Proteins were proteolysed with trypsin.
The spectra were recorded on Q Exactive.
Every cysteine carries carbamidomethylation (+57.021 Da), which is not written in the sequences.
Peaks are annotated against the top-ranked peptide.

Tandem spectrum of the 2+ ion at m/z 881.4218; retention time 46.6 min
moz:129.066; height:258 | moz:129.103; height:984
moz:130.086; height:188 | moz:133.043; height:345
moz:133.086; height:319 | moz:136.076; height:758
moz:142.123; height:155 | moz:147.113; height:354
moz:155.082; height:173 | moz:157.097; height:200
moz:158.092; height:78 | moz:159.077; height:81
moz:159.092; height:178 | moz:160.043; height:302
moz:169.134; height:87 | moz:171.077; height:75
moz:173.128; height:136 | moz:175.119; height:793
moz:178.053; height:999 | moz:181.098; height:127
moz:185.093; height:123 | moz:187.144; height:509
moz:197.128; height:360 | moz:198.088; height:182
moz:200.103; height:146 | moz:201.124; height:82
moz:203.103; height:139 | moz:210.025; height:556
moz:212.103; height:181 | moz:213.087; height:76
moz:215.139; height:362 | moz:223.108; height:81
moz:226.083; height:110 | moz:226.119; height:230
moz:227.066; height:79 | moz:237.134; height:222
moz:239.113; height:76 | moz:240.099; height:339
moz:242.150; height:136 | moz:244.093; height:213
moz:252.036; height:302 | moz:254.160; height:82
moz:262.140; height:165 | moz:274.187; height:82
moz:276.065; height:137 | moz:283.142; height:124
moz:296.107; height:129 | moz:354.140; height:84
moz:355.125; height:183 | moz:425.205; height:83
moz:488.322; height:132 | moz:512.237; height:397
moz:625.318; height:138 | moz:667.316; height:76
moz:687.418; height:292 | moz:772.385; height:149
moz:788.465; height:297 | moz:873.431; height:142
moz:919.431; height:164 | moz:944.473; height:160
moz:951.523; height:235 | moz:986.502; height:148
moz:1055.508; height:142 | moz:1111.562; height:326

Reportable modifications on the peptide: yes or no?
No, there is none to report.

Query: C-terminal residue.
It is lysine (K).

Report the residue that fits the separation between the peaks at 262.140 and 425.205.
Gap of 163.065 observed, consistent with residue mass 163.063 for tyrosine (Y).

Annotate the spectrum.
y1-H2O 129.103, imm. Y 136.076, a2 187.144, y4 512.237, b2 215.139, b2-H2O 197.128, y1 147.113, imm. C(cam) 133.043, y1-NH3 130.086, y2 262.140, y8 944.473, y6 772.385, y7 873.431, y9-NH3 1055.508, y5 625.318, y3 425.205

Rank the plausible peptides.
  ITLDCSQATFISYDK 0.99

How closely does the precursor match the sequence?
Compared with the calculated m/z (881.4218), the error amounts to 0.0 ppm.